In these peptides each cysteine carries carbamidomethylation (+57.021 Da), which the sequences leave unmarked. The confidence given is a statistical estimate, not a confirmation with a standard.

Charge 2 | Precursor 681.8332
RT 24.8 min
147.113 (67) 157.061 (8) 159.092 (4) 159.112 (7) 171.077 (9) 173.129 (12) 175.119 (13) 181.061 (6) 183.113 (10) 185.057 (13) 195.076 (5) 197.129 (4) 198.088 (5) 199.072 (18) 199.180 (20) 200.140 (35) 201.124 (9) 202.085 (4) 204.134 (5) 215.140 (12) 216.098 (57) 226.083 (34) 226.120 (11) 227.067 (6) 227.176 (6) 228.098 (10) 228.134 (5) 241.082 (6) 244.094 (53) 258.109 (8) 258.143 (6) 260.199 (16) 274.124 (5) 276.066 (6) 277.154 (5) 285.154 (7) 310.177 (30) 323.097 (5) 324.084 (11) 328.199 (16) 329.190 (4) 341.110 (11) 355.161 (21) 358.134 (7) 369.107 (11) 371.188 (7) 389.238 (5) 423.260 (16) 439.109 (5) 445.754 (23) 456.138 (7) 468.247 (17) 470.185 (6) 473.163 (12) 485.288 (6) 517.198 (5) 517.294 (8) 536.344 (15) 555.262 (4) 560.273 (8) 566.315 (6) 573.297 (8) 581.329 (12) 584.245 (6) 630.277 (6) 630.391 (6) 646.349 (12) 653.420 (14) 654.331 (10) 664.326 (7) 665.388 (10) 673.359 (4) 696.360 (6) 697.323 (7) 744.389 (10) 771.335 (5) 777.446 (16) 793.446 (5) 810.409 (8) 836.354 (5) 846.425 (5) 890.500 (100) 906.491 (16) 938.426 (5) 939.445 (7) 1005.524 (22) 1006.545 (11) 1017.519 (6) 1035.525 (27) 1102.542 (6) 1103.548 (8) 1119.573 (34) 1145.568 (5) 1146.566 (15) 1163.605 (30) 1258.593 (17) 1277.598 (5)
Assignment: NENDPQELLYK 99%
Chemical formula: C59H91N15O22; Share of listed intensity explained: 51%; Order not shown by the fragments: N1-E2
Peak annotations: y1 at 147.113, int LL-CO at 199.180, a2 at 216.098, b2-H2O at 226.083, int PQ at 226.120, b2-NH3 at 227.067, int LL at 227.176, b2 at 244.094, int QE at 258.109, int LY at 277.154, y2 at 310.177, b3-NH3 at 341.110, int PQE at 355.161, b3 at 358.134, y3 at 423.260, y7 2+ at 445.754, b4-NH3 at 456.138, int PQEL at 468.247, b4 at 473.163, y4 at 536.344, int PQELL at 581.329, y5 at 665.388, int PQELLY at 744.389, y6 at 793.446, y7 at 890.500, y8 at 1005.524, y9-NH3 at 1102.542, y9-NH3 13C at 1103.548, y9 at 1119.573
Apparently also in the isolation window: AKQEEFLQEIK, charge 2, m/z 681.87; its peaks: b2 at 200.140, y2 at 260.199, b3 at 328.199, y3 at 389.238, y6 at 777.446, y7 at 906.491

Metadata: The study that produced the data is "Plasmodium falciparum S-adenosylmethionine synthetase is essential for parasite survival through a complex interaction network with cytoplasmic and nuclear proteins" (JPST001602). Experimental condition: organism: Plasmodium falciparum; strain: NF54; extract: streptavidin pull-down of biotinylated proteins; method: nanoLC-MS/MS Orbitrap Exploris 480 DDA positive mode. Proteins were cut into peptides with trypsin. Precursors were fragmented using HCD.